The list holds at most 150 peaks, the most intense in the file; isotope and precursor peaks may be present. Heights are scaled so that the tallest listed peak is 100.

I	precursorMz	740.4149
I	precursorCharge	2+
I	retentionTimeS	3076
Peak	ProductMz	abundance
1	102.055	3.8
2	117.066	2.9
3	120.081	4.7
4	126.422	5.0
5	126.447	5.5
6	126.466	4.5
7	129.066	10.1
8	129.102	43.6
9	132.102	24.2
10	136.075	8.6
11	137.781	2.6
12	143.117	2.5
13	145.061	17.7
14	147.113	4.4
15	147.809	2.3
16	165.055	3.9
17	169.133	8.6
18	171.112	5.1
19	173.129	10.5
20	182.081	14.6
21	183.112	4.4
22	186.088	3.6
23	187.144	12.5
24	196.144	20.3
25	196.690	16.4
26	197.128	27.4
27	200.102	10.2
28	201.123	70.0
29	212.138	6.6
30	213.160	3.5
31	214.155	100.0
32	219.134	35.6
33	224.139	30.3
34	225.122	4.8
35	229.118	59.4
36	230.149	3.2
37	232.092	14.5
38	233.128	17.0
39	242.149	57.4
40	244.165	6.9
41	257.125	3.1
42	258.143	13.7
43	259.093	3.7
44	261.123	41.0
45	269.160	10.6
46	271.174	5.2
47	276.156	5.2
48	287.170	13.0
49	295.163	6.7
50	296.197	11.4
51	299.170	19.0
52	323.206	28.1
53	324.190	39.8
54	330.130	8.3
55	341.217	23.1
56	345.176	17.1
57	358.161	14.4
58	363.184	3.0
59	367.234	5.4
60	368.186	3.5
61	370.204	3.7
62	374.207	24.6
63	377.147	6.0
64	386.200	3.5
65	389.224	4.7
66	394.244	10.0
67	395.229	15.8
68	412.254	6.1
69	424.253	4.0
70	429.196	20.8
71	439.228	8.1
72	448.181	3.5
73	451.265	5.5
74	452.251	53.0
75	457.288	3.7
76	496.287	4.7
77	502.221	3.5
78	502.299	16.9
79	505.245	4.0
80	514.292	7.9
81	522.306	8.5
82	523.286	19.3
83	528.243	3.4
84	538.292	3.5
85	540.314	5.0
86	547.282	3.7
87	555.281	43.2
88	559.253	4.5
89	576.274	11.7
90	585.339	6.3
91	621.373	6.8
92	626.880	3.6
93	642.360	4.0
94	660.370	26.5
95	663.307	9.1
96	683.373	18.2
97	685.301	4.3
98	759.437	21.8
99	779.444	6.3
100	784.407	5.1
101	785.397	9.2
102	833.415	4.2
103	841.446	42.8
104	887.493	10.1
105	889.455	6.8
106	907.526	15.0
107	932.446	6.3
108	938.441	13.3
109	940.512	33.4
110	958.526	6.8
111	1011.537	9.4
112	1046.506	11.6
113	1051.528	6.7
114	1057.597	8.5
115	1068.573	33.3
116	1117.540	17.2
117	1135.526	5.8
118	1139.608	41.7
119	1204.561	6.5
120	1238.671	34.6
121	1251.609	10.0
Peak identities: a2 214.155, b2 242.149, b5-NH3 452.251, y4 555.281, y7 841.446, y11 1139.608, internal PY 261.123, b3-NH3 324.190, y12 1238.671, y8 940.512, y10 1068.573, b2-H2O 224.139, b3-H2O 323.206, internal PYI 374.207, b3 341.217, b6-NH3 523.286, internal VAGA 299.170, y5 683.373, internal PY-CO 233.128, internal KPYI 502.299, b4-NH3 395.229, b10-H2O 907.526, y1 182.081, internal VGT 258.143, internal GTK 287.170, internal GTK-H2O 269.160, internal AGA 200.102, internal AG 129.066, b4-H2O 394.244, y9 1011.537, Y immonium 136.075, b6-H2O 522.306, b7-H2O 621.373, y2 295.163, internal TK-H2O 212.138, b9-H2O 779.444, b4 412.254, b5-H2O 451.265, internal VA 171.112, b6 540.314, b2-NH3 225.122, internal IV 213.160, internal TK 230.149, internal VA-CO 143.117
Match: QIVAGAVGTKPYIY, confident
Mods: none
Elemental formula: C70H110N16O19
Theoretical neutral mass: 1478.8133 Da
Matched intensity: 53%
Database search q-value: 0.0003
Observed mass: 1478.815 Da
Residues whose order the peaks leave open: Q1-I2, G8-T9, P11-Y12

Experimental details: In terms of species, the sample is from Sordaria macrospora. Recorded for this sample: strain: R19027 (wild type); genotype: wild type; genome: PRJNA391581; material: mycelium; time: 7 days; medium: BMM liquid medium; method: trypsin digestion, pH 8. Digest: trypsin.